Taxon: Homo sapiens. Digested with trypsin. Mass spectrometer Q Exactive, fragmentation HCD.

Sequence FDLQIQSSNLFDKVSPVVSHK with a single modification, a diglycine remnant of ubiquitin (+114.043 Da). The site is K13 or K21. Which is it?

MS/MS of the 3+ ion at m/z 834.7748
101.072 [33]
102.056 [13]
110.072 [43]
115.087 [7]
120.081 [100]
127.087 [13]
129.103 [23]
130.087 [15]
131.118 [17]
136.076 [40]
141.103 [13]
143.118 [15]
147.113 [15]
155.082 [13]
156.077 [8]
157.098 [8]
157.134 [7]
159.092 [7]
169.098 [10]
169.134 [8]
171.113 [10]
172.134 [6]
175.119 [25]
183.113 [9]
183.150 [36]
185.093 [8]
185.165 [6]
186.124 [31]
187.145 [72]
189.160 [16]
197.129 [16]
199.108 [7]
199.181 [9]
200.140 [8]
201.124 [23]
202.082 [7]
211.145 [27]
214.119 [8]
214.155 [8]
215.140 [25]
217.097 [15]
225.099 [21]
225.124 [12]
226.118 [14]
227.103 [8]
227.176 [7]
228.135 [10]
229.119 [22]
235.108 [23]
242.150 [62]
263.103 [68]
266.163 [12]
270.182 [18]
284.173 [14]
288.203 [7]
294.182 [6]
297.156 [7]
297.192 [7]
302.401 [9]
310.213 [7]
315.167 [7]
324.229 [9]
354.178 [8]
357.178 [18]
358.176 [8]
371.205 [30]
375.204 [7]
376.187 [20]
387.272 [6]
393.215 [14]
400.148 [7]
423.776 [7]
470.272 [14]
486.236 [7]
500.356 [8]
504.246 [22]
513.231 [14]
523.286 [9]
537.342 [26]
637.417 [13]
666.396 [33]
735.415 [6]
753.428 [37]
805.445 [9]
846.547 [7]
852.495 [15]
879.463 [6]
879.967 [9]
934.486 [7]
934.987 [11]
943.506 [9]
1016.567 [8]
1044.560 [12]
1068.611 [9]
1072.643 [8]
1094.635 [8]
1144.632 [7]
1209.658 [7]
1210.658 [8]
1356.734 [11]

Site assignment: K13 (FDLQIQSSNLFDK(+114.04)VSPVVSHK). Judged by y3 at 371.205, y6 at 666.396 and y7 at 753.428, the fit is to K13 and not to K21.

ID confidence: 0.99
Identified fragments:
- 101.072: imm(Q)
- 110.072: imm(H)
- 120.081: imm(F)
- 129.103: y1-H2O
- 130.087: y1-NH3
- 147.113: y1
- 235.108: a2
- 263.103: b2
- 266.163: y2-H2O
- 284.173: y2
- 297.156: internal SNL-H2O
- 315.167: internal SNL
- 354.178: y3-NH3
- 357.178: internal DLQ
- 358.176: b3-H2O
- 371.205: y3
- 375.204: internal NLF
- 376.187: b3
- 470.272: y4
- 486.236: b4-H2O
- 504.246: b4
- 666.396: y6
- 735.415: y12 2+
- 753.428: y7
- 852.495: y8
- 879.463: y15 2+
- 879.967: y15 2+ iso1
- 934.486: y16-H2O 2+
- 934.987: y16-NH3 2+
- 1094.635: y9
- 1209.658: y10
- 1210.658: y10 iso1
- 1356.734: y11